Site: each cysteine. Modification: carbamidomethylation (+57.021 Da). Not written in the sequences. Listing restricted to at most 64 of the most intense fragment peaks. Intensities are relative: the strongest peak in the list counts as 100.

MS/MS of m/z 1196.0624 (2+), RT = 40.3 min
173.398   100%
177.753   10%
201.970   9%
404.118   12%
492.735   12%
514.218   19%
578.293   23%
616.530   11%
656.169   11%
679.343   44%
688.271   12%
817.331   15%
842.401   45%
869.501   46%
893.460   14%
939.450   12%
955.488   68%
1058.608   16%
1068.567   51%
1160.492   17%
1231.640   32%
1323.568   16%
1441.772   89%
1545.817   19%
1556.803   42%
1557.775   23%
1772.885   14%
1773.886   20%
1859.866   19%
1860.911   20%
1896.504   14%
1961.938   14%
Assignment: EATETSSEDPLYILYTSGTTGR, probability 90%
PTMs: none
Molecular formula: C102H159N25O41
Theoretical neutral mass: 2390.1125 Da
Precursor mass error: -1.0 ppm
Explained intensity: 58%
Bond coverage: 9 of 21
Protein: Acetate--CoA ligase (acsA2, A0A0D8FRT3)
Position in protein: 250-271
Observed mass: 2390.110 Da
Order taken from the database: E1-S6, S7-E8, P10-L11, S17-R22
Annotation:
173.398   100% (unknown)
177.753   10% (unknown)
201.970   9% (unknown)
404.118   12% (unknown)
492.735   12% (unknown)
514.218   19% (b5-H2O)
578.293   23% (y6)
616.530   11% (unknown)
656.169   11% (unknown)
679.343   44% (y7)
688.271   12% (b7-H2O)
817.331   15% (b8-H2O)
842.401   45% (y8)
869.501   46% (unknown)
893.460   14% (unknown)
939.450   12% (unknown)
955.488   68% (y9)
1058.608   16% (unknown)
1068.567   51% (y10)
1160.492   17% (b11)
1231.640   32% (y11)
1323.568   16% (b12)
1441.772   89% (y13)
1545.817   19% (unknown)
1556.803   42% (y14)
1557.775   23% (unknown)
1772.885   14% (y16)
1773.886   20% (y16 iso1)
1859.866   19% (unknown)
1860.911   20% (unknown)
1896.504   14% (unknown)
1961.938   14% (unknown)

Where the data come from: The specimen is from Ferrimicrobium acidiphilum DSM 19497. The sample: run type: fraction series; strain: DSM 19497; material: cells; fraction: basic reverse phase fraction 09. Digestion: trypsin. Fragmentation: HCD; instrument: Orbitrap Fusion.